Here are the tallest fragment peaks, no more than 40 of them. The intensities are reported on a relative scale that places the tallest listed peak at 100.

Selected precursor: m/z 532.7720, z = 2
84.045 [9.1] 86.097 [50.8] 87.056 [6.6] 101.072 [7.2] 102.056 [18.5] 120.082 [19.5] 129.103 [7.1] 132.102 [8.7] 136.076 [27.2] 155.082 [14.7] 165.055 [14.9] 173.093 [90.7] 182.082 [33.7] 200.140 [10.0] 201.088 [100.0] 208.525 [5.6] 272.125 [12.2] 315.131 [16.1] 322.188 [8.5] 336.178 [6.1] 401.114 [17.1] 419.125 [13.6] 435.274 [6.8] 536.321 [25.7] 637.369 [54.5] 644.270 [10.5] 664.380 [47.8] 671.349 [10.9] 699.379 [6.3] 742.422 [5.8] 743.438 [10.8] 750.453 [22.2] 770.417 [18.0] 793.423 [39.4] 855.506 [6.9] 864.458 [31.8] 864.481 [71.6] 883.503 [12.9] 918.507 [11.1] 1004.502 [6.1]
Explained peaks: 84.045 [E-H2O immonium]; 86.097 [L/I immonium]; 101.072 [Q immonium]; 102.056 [E immonium]; 120.082 [F immonium]; 173.093 [a2]; 201.088 [b2]; 272.125 [b3]; 322.188 [y2]; 435.274 [y3]; 536.321 [y4]; 664.380 [y5]; 793.423 [y6]; 864.458 [y7]
Possible identities:
* AEAEQTLRF | very high, 99%
Modified residues: none
Elemental formula: C46H73N13O16
Precursor mass error: -0.4 ppm
Explained intensity: 52%
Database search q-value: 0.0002
Protein match: Dystonin (DST, Q03001)
Protein positions: 6939-6947
Observed mass: 1063.529 Da
Order not fixed by the main ion series: A1-E2, R8-F9

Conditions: The origin of the sample is Homo sapiens. Recorded for this sample: material: lung tumor tissue; clinical group: non-small cell lung carcinoma; extract: MHC class I immunoprecipitation (W6/32), eluted peptides. The peptides were measured without protease digestion. The peptides were measured on orbitrap.